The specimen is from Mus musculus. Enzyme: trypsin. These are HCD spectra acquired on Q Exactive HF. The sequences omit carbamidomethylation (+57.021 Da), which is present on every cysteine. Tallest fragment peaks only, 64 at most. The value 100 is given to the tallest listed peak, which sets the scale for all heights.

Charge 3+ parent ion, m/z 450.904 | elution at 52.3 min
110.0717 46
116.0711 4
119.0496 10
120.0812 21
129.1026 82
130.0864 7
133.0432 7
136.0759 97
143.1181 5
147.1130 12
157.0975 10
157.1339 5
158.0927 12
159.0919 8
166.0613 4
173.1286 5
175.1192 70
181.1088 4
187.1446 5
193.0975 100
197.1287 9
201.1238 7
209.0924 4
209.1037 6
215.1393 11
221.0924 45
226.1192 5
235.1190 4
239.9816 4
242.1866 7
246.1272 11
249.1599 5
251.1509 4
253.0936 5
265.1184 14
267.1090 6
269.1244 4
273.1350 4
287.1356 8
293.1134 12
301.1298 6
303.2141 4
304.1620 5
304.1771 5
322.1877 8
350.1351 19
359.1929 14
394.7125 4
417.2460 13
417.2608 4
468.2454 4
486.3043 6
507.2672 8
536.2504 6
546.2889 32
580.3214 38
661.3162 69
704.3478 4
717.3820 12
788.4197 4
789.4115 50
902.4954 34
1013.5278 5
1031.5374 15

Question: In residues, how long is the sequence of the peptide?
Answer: Residues: 11.

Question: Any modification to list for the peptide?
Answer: Nope.

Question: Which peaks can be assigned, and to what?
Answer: y(1) (175.1192), y(2) (304.1620), y(3) (417.2460), y(4) (546.2889), y(5) (661.3162), y(6) (789.4115), y(7) (902.4954), y(8) (1031.5374), b(2) (157.0975), y(1)-NH3 (158.0927), y(2)-NH3 (287.1356), y(8)-H2O (1013.5278), y(8)-H2O^2+ (507.2672), a(2) (129.1026), int. GY-CO (193.0975), int. GY (221.0924), int. LK (242.1866), int. YE-CO (265.1184), int. YE (293.1134), int. GYE (350.1351), Imm-Y (136.0759)

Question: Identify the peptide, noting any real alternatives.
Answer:
1. VGYELKDEIER	near certain

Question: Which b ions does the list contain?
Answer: b2.

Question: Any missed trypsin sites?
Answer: Missed after K6; count 1.